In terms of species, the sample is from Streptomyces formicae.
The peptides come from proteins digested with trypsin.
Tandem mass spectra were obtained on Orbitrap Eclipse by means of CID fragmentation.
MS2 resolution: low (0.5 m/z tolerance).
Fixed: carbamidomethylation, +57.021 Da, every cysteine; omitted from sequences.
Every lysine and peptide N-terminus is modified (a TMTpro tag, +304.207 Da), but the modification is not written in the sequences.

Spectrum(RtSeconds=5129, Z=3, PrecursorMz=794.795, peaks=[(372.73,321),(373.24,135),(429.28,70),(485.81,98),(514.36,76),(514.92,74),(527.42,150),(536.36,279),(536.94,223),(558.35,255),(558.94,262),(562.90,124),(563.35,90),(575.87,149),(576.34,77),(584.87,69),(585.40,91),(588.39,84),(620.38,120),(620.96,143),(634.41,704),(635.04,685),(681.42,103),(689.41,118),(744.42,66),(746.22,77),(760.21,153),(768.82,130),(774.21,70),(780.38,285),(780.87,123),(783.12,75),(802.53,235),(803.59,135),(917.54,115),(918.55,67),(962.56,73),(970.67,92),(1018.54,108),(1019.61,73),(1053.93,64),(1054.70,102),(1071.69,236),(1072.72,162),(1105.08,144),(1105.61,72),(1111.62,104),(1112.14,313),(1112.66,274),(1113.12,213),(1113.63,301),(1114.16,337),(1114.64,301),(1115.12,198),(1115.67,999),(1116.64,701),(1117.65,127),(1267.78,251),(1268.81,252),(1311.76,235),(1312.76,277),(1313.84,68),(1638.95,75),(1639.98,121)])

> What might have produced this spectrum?
ARPDLLTPVPTDLTQLATR 99%

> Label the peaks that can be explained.
372.73 = b4++, 429.28 = b5++, 485.81 = b6++, 514.36 = b2-H2O, 536.36 = b7++, 558.35 = y10++, 584.87 = b8++, 588.39 = y5, 634.41 = b9++, 689.41 = y6, 744.42 = b4, 802.53 = y7, 803.59 = y7 13C, 917.54 = y8, 918.55 = y8 13C, 970.67 = b6, 1018.54 = y9, 1019.61 = y9 13C, 1071.69 = b7, 1072.72 = b7 13C, 1105.08 = b18++, 1115.67 = y10, 1116.64 = y10 13C, 1267.78 = b9, 1268.81 = b9 13C, 1311.76 = y12, 1638.95 = y15